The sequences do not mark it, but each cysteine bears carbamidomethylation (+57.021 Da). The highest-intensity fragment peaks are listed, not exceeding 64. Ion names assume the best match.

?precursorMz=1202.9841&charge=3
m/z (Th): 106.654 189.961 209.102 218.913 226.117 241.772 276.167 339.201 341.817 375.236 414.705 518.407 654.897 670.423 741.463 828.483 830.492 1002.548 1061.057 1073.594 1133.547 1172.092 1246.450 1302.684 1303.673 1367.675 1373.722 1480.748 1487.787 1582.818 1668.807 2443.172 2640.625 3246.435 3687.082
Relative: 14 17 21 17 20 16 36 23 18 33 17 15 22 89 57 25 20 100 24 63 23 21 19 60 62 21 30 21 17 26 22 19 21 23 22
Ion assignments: 209.102: b2, 276.167: y2, 339.201: int PLQ, 375.236: y3, 670.423: y6, 741.463: y7, 828.483: y8, 1002.548: y10, 1073.594: y11, 1302.684: y13, 1367.675: b14, 1373.722: y14, 1480.748: b15, 1668.807: b17
Putative IDs:
1) HAVPTNSLAGNAYALTSPLQLLATQASSSAPVVVTR with an M+1 precursor, probability 0.85
2) something else, probability 0.15
Molecular formula: C158H261N45O51
Calculated mass: 3604.9213 Da
Bond coverage: 13 of 35
Protein: Forkhead box protein K1 (FOXK1, P85037)
Location: 628-663
Protein's organism: Homo sapiens
Observed mass: 3605.930 Da (M+1 peak)
Order not shown by the fragments: H1-A2, V3-A14, T16-S17, P18-L22, T24-Q25, P31-V33, T35-R36

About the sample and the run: The material is from Homo sapiens. Sample conditions: fraction: 04. The enzyme used for digestion was trypsin. The method of fragmentation was HCD.